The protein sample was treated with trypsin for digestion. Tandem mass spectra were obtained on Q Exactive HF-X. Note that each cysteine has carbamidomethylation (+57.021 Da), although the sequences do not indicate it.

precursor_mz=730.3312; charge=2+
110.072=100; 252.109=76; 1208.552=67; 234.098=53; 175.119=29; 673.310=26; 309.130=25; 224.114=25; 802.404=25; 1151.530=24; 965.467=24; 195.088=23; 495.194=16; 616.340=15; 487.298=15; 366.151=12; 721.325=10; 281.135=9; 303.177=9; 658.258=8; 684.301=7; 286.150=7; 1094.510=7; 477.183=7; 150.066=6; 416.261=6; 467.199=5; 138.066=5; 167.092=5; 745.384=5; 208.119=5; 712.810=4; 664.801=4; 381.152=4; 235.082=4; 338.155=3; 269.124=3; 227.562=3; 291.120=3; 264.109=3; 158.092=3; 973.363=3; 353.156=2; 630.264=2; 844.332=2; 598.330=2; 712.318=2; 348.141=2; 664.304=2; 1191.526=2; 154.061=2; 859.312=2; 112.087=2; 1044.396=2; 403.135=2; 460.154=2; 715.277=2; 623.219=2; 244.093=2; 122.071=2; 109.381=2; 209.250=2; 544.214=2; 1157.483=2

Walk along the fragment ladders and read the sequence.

Charge 2+ and m/z 730.3312 put the neutral mass of the precursor at 1458.648 Da.

Reading from the C-terminal end, the y series starts at water plus a proton (19.018):
y1 175.119: +156.101 = R
y2 303.177: +128.058 = Q
y3 416.261: +113.084 = L/I
y4 487.298: +71.037 = A
y5 616.340: +129.042 = E
y6 745.384: +129.044 = E
y7 802.404: +57.020 = G
y8 965.467: +163.063 = Y
y9 1094.510: +129.043 = E
y10 1151.530: +57.020 = G
y11 1208.552: +57.022 = G
Last y ion to MH+: 251.10 = a gap (could be H + N, in either order)

b series, read from the N-terminus, beginning at a proton (1.007):
b ion 252.109: +251.102 = a gap (could be H + N, in either order)
b ion 309.130: +57.021 = G
b ion 366.151: +57.021 = G
b ion 495.194: +129.043 = E
b ion 658.258: +163.064 = Y
b ion 715.277: +57.019 = G
b ion 973.363: +258.086 = a mass that would fit E + E
b ion 1044.396: +71.033 = A
b ion 1157.483: +113.087 = L/I
Delta mass, final b ion to full peptide (MH+ minus water): 284.16 = a gap (could be Q + R, in either order)

Sequence with mass gaps: {251.102}GGEYGEEALQR. L is written for L/I.

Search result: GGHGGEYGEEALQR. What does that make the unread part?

251.102: GGH, 251.102 by calculation
Its calculated mass is 1458.649 Da, and the precursor gives 1458.648.

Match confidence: 99%
Peak assignments: imm H at 110.072, imm R-NH3 at 112.087, y1-NH3 at 158.092, internal-GH-CO at 167.092, y1 at 175.119, internal-GH at 195.088, a3 at 224.114, b3-H2O at 234.098, internal-GGE at 244.093, b3 at 252.109, a4 at 281.135, y2-NH3 at 286.150, b4-H2O at 291.120, y2 at 303.177, b4 at 309.130, a5 at 338.155, b5-H2O at 348.141, b5 at 366.151, internal-HGGE at 381.152, y3 at 416.261, a6 at 467.199, b6-H2O at 477.183, y4 at 487.298, b6 at 495.194, y5-H2O at 598.330, y5 at 616.340, a7 at 630.264, b7 at 658.258, y12-H2O++ at 664.304, y12-NH3++ at 664.801, y12++ at 673.310, b8 at 715.277, precursor-H2O++ at 721.325, y6 at 745.384, y7 at 802.404, y8 at 965.467, b10 at 973.363, b11 at 1044.396, y9 at 1094.510, y10 at 1151.530, b12 at 1157.483, y11-NH3 at 1191.526, y11 at 1208.552